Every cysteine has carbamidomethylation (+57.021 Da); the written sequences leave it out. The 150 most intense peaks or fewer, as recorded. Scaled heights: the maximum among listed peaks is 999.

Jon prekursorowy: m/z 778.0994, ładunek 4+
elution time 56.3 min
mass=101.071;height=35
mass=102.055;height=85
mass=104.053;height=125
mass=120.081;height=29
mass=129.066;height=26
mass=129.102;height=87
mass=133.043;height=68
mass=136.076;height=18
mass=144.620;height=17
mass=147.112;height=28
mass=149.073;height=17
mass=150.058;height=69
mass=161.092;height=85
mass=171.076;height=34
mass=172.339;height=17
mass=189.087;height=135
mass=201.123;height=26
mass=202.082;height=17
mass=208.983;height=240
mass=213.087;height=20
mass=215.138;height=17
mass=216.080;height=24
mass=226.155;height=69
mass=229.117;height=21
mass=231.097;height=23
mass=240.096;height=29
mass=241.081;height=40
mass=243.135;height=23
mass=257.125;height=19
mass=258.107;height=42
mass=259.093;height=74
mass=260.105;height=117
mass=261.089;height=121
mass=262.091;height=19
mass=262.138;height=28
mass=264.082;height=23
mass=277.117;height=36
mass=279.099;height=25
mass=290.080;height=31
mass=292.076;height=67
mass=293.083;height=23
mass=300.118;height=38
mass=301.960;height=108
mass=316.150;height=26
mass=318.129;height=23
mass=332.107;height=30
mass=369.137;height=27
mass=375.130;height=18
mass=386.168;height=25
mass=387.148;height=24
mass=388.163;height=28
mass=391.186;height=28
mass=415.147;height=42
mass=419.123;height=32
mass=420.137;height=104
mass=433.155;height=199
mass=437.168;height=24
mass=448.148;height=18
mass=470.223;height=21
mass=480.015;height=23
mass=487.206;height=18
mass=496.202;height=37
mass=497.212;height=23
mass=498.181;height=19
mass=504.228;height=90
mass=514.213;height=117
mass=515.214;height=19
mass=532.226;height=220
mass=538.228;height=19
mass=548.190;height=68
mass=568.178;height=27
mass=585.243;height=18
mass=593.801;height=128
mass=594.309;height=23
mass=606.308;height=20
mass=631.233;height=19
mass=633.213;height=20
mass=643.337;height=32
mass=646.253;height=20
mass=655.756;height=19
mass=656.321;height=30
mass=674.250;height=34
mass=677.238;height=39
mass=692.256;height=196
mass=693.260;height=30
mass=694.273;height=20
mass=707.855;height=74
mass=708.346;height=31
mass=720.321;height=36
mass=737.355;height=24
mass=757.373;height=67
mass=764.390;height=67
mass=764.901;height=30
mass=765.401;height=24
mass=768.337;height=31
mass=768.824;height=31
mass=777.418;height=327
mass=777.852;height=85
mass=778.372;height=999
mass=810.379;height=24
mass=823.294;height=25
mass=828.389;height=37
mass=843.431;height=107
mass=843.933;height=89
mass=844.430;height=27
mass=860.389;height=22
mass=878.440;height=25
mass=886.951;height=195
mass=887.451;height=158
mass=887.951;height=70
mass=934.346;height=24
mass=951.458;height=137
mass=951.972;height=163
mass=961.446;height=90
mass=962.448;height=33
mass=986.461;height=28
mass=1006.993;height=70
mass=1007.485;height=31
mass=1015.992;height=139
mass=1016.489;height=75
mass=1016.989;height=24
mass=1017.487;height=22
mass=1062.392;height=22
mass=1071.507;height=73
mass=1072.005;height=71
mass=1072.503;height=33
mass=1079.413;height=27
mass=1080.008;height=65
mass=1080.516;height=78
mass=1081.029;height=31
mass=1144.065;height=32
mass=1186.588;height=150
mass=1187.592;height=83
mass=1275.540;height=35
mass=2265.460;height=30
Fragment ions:
- Q immonium, 101.071
- E immonium, 102.055
- M immonium, 104.053
- y1-H2O, 129.102
- C(cam) immonium, 133.043
- y1, 147.112
- a2, 161.092
- b2-H2O, 171.076
- b2, 189.087
- internal-EV-CO, 201.123
- internal-TL, 215.138
- internal-PK, 226.155
- internal-EV, 229.117
- internal-EE-CO, 231.097
- internal-QE-H2O, 240.096
- internal-EE-H2O, 241.081
- internal-LE, 243.135
- internal-QQ, 257.125
- internal-QE, 258.107
- internal-EE, 259.093
- internal-VC, 260.105
- y2, 262.138
- internal-CM-CO, 264.082
- internal-CM, 292.076
- internal-CM isotope, 293.083
- b3-H2O, 300.118
- b3, 318.129
- internal-SED, 332.107
- internal-QEE-H2O, 369.137
- internal-DVC, 375.130
- internal-QQE, 386.168
- internal-QEE, 387.148
- internal-MQQ, 388.163
- y3, 391.186
- b4-H2O, 415.147
- internal-CMQ, 420.137
- b4, 433.155
- a5, 504.228
- b5-H2O, 514.213
- b5-H2O isotope, 515.214
- b5, 532.226
- y10++, 593.801
- y5, 606.308
- y11++, 643.337
- b6-H2O, 674.250
- b6, 692.256
- b6 isotope, 693.260
- y12++, 707.855
- y13++, 764.390
- b7, 823.294
- y15++, 843.431
- y15++ isotope, 843.933
- y15++ 2nd isotope, 844.430
- y16-NH3++, 878.440
- y16++, 886.951
- y16++ isotope, 887.451
- y16++ 2nd isotope, 887.951
- y17++, 951.458
- y8, 961.446
- y8 isotope, 962.448
- y18-H2O++, 1006.993
- y18++, 1015.992
- y18++ isotope, 1016.489
- y18++ 2nd isotope, 1016.989
- y18++ 3rd isotope, 1017.487
- b9-NH3, 1062.392
- y19-NH3++, 1071.507
- y19-NH3++ isotope, 1072.005
- y19-NH3++ 2nd isotope, 1072.503
- b9, 1079.413
- y19++, 1080.008
- y19++ isotope, 1080.516
- y20++, 1144.065
- y10, 1186.588
- y10 isotope, 1187.592
Best candidate: TSEDVCMQQEESGTLEVPKPEESKEDK (very strong)
Modifications: only the fixed ones
Formula: C126H205N33O54S2
Theoretical neutral mass: 3108.3751 Da
Error: -2.1 ppm
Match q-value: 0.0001
Residues the ladder does not order: T1-S2, G13-T14, P18-K19, P20-E22, S23-K24

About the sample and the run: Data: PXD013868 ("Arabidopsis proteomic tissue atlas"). Taxonomy: Arabidopsis thaliana. Tissues homogenized, trypsin digested; full proteome fractionated by hydrophilic strong anion exchange (24 fractions), phosphopeptides IMAC-enriched and basic RP fractionated; native SEC (Superose 6, 80 fractions); DDA on Q Exactive HF. Recorded for this sample: strain: Columbia-0; genotype: wild type. The protease used was trypsin. The fragmentation method was HCD, and the measurements were made on Q Exactive HF.